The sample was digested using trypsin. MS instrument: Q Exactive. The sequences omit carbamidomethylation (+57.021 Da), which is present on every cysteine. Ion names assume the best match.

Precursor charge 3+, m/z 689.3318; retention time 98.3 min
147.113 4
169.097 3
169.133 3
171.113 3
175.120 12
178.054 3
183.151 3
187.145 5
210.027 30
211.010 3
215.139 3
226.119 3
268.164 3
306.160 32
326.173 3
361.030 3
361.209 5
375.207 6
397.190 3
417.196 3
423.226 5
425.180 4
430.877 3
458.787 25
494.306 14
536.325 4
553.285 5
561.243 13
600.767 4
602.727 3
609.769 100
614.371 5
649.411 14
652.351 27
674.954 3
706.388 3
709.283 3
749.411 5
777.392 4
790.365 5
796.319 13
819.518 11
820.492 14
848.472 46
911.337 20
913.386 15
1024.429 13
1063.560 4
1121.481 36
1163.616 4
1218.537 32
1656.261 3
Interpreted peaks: 175.120 [y1+ +R], 306.160 [y2+ +M], 709.283 [y5+ +CQD], 796.319 [y6+ +S], 911.337 [y7+ +D], 1024.429 [y8+ +I], 1121.481 [y9+ +P], 561.243 [y9++], 1218.537 [y10+ +P], 609.769 [y10++], 652.351 [b6+], 749.411 [b7+ +P], 375.207 [b7++], 848.472 [b8+ +V], 600.767 [y10-H2O++], 268.164 [b3-NH3+], 326.173 [internal PID], 423.226 [internal PPID]
First choice: VKGGYFPVPPIDSCQDMR
Probability: 0.99
Elemental formula: C91H140N24O27S2 | Calculated monoisotopic mass: 2064.9761 Da | Mass error: -1.2 ppm | Explained intensity: 63% | Cleavages seen: 10 of 17 | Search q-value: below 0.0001 | Neutral mass: 2064.974 Da